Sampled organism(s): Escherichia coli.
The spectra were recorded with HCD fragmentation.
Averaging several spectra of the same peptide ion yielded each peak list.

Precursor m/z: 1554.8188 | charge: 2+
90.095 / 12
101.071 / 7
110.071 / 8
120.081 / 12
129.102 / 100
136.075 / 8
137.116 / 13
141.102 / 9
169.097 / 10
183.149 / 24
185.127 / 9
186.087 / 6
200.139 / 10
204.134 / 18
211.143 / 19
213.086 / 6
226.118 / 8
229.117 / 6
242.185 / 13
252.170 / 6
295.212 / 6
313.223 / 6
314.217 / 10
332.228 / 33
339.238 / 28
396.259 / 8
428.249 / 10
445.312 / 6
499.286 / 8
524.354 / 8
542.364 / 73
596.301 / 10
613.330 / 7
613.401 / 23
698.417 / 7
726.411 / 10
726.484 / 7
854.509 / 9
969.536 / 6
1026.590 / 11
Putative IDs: {"LDANLK[Label:13C(6)15N(2)]DFEAQLASTETQVGNELAPLKGK": "very likely, 90%"}
PTMs: a heavy SILAC label on K6 | Calculated monoisotopic mass: 3107.6230 Da | Bond coverage: 8 of 28 | From protein: High-affinity zinc uptake system protein ZnuA (znuA, P39172) | Location: 173-201 | Residues the ladder does not order: L1-D2, A3-V19, G20-E22, G28-K29
Peaks accounted for:
204.134 y2
332.228 y3
445.312 y4
542.364 y5
613.401 y6
726.484 y7
1026.590 y10
229.117 b2
129.102 y1-H2O
314.217 y3-H2O
339.238 internal PLK
396.259 internal PLKG
101.071 immonium Q
120.081 immonium F